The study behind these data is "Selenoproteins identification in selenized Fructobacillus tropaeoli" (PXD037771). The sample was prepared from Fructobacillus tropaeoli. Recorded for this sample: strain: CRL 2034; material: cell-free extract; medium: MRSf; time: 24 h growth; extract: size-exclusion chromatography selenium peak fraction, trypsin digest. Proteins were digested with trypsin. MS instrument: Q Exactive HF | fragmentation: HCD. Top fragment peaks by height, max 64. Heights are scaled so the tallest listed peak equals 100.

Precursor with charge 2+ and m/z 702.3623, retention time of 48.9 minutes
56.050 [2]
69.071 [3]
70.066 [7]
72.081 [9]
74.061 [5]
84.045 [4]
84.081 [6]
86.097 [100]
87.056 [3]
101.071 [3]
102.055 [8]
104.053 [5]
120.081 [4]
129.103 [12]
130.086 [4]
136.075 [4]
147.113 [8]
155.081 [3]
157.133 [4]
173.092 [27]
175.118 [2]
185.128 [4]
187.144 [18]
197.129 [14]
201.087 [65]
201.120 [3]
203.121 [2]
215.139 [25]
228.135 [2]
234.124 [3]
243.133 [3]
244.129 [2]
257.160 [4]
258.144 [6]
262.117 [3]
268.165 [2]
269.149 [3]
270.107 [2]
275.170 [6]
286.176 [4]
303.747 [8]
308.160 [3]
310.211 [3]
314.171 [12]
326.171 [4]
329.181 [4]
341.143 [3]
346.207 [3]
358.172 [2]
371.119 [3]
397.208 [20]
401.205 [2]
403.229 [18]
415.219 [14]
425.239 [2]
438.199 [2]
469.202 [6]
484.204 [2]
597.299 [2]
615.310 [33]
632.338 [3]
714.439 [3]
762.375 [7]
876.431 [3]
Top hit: AEITLNFPDGAQK
ID confidence: very high
Mods: none
Monoisotopic mass: 1402.7092 Da
Precursor error: +0.6 ppm
From protein: Threonine--tRNA ligase (thrS, A0A3F3GWV5)
Protein's organism: Fructobacillus tropaeoli
Ions assigned: 86.097 (immonium L/I); 201.087 (b2); 615.310 (y6); 173.092 (a2); 215.139 (internal IT); 397.208 (b4-H2O); 403.229 (y4); 187.144 (internal IT-CO); 415.219 (b4); 197.129 (internal IT-H2O); 129.103 (y1-H2O); 314.171 (b3); 147.113 (y1); 102.055 (immonium E); 70.066 (immonium P); 762.375 (y7); 469.202 (internal PDGAQ); 275.170 (y2); 258.144 (y2-NH3); 84.081 (immonium K-NH3); 74.061 (immonium T); 120.081 (immonium F); 329.181 (y3-NH3); 286.176 (a3); 84.045 (immonium E-H2O); 257.160 (y2-H2O); 130.086 (y1-NH3); 101.071 (immonium Q); 262.117 (internal NF); 87.056 (immonium N); 234.124 (internal NF-CO); 243.133 (internal EI); 341.143 (internal PDGA); 346.207 (y3); 308.160 (y6²⁺); 876.431 (y8); 228.135 (internal LN); 597.299 (y6-H2O); 270.107 (internal PDG)